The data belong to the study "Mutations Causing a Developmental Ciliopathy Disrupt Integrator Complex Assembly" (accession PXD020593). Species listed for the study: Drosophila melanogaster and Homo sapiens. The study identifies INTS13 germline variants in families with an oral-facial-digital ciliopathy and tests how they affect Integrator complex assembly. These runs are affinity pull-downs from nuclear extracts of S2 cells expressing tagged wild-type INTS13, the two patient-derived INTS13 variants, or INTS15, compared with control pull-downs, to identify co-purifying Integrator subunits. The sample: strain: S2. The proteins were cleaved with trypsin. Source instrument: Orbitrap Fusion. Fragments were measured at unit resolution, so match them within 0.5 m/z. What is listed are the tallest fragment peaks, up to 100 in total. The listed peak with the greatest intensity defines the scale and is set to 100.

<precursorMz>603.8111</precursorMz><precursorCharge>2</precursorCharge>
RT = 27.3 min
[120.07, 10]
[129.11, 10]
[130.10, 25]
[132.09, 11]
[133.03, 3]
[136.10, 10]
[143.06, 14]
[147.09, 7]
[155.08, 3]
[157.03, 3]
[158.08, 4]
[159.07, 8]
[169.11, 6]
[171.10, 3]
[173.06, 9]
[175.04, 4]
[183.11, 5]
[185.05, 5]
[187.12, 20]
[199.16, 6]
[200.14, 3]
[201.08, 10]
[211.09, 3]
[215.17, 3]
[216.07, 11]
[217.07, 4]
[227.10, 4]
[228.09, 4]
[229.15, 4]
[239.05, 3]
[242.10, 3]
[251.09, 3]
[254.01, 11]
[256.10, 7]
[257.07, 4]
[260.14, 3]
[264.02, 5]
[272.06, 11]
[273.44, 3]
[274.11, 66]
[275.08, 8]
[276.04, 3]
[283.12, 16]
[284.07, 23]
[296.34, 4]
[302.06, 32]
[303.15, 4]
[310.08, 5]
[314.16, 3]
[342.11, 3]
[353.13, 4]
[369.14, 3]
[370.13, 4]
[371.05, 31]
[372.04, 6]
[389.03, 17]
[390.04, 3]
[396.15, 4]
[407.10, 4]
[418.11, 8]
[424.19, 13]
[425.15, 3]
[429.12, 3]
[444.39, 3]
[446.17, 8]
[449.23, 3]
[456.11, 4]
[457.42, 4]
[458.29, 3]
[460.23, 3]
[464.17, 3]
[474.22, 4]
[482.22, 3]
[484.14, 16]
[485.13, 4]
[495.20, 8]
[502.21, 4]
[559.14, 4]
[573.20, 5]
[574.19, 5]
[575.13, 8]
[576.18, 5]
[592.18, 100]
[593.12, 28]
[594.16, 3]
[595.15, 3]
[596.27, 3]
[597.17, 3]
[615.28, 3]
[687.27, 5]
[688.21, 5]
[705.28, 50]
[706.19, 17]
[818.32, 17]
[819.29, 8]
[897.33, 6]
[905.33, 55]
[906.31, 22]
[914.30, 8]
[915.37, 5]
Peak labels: 147.09 y1, 310.08 y2, 424.19 y3, 495.20 y4, 592.18 y5, 705.28 y6, 818.32 y7, 905.33 y8, 302.06 b2, 389.03 b3, 502.21 b4, 615.28 b5, 897.33 b8, 407.10 y3-NH3, 575.13 y5-NH3, 284.07 b2-H2O, 371.05 b3-H2O, 484.14 b4-H2O, 274.11 a2, 474.22 a4, 136.10 imm(Y), 159.07 imm(W), 372.04 b3-H2O iso1, 390.04 b3 iso1, 425.15 y3 iso1, 485.13 b4-H2O iso1, 593.12 y5 iso1, 706.19 y6 iso1, 819.29 y7 iso1, 906.31 y8 iso1
Candidate sequences:
- DWSILPANYK [very strong]
Elemental formula: C57H83N13O16; Precursor mass error: -0.4 ppm; Share of listed intensity explained: 59%; Source protein: Relative of woc, isoform C (row, A0A0B4KER0); Organism: Drosophila melanogaster; Measured neutral mass: 1205.608 Da